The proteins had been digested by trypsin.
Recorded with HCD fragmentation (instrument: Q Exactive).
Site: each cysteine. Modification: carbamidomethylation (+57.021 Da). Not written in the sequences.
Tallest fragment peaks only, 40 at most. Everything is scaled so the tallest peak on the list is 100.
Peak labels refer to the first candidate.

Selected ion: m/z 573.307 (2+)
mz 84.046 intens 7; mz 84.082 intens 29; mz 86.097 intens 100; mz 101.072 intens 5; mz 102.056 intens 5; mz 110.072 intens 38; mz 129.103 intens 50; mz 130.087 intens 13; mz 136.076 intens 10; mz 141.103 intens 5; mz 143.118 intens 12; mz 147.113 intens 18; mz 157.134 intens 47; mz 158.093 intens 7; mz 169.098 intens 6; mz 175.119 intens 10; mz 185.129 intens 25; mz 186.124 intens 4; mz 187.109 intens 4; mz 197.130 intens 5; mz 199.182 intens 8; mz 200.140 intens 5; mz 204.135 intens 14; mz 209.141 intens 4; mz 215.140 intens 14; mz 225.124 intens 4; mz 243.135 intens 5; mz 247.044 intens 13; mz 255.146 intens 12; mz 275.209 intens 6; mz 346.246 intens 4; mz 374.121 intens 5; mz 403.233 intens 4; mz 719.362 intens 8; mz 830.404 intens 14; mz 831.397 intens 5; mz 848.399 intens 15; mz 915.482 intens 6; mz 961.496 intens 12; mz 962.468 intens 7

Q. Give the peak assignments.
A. E-H2O immonium (84.046), K-NH3 immonium (84.082), L/I immonium (86.097), E immonium (102.056), y1-H2O (129.103), y1-NH3 (130.087), y1 (147.113), a2 (157.134), b2 (185.129), int(AK) (200.140), int(LE-CO) (215.140), int(LE-H2O) (225.124), int(LE) (243.135), y2 (275.209), y3 (346.246), int(EDE) (374.121), y6 (719.362), y7 (848.399), y8 (961.496)

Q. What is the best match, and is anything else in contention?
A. ALLEDEEAKK (0.99)

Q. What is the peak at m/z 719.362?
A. m/z 719.362, ion y6, the last 6 residues (DEEAKK), charge 1+.